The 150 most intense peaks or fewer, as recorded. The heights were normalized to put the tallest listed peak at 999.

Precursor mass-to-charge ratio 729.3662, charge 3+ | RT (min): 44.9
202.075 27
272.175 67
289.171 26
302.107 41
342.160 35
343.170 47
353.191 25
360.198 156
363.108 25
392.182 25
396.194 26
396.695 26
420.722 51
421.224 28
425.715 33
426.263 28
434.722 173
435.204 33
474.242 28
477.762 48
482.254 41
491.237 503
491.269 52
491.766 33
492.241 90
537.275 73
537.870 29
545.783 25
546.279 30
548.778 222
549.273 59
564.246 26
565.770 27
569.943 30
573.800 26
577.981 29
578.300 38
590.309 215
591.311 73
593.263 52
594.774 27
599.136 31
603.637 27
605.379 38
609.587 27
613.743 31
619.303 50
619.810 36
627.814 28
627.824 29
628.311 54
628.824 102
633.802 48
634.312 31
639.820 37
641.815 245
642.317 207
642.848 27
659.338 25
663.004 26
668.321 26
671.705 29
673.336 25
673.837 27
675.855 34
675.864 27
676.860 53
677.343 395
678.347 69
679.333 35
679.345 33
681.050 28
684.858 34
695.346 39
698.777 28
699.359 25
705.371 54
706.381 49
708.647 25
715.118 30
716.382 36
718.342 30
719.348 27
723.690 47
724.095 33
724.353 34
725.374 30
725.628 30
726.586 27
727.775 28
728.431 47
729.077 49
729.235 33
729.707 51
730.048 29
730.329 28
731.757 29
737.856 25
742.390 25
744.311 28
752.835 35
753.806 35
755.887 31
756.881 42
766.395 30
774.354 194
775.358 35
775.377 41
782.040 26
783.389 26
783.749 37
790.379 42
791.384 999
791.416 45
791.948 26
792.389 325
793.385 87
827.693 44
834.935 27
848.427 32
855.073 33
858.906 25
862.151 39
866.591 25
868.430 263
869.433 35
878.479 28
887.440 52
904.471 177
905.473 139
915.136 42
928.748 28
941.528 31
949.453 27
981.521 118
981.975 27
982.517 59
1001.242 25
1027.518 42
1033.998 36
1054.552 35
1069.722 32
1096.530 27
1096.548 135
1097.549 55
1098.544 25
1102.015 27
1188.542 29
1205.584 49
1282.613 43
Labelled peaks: y3 360.198 | y4 491.237 | y5 590.309 | y6 677.343 | y7 791.384 | y7++ 396.194 | y8 904.471 | y9++ 545.783 | y10 1205.584 | b6 705.371 | b6++ 353.191 | b7 868.430 | b7++ 434.722 | b8 981.521 | b8++ 491.269 | b9 1096.548 | b9++ 548.778 | b10 1282.613 | b10++ 641.815 | b14++ 848.427 | b16++ 949.453 | b17++ 1027.518 | y3-NH3 343.170 | y6-H2O 659.338 | y7-NH3 774.354 | y8-NH3 887.440 | y9-NH3++ 537.275 | y10-NH3 1188.542 | y10-NH3++ 594.774 | b7-H2O++ 425.715 | b8-H2O++ 482.254 | b13-NH3++ 790.379 | precursor-NH3+++ 723.690 | YID internal 392.182 | y7++ 13C 396.695 | b8++ 13C 491.766 | y4 13C 492.241 | y5 13C 591.311 | b10++ 13C 642.317 | y6 13C 678.347 | y6 13C2 679.345 | y7-NH3 13C 775.358 | y7 13C 792.389 | b7 13C 869.433 | y8 13C 905.473 | b8 13C 982.517 | b9 13C 1097.549 | b9 13C2 1098.544
Rank 1: FTRVSNYIDWINSVMARN
How sure: 0.99
Modifications: none; Molecular formula: C97H148N28O28S; Calculated monoisotopic mass: 2185.0739 Da; Precursor mass error: +1.3 ppm; Matched intensity: 62%; Neutral mass: 2185.077 Da

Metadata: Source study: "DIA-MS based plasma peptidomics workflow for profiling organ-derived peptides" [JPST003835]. Derived from Mus musculus. Recorded for this sample: material: pancreas; extract: endogenous peptide extract. No protease step here; the peptides were measured undigested. The data come from timsTOF HT.